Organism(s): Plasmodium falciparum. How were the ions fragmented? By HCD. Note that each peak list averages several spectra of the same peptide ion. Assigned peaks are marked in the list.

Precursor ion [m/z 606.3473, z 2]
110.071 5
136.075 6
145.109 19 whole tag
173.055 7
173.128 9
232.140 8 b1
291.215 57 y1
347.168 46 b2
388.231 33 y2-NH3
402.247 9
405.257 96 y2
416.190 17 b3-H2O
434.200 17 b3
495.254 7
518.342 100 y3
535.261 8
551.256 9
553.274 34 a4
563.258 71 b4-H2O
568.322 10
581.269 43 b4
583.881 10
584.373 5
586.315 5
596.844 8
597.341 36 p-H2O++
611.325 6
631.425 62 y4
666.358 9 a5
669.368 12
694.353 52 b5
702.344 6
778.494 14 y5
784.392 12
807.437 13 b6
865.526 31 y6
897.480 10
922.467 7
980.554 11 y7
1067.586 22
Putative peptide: (itraq4)-SDSFIINK(itraq4), very strong, 99%
Mods: an iTRAQ 4-plex tag on the N-terminus and an iTRAQ 4-plex tag on K8; Elemental formula: C49[13C]6H90N12[15N]2O16; Theoretical neutral mass: 1210.6801 Da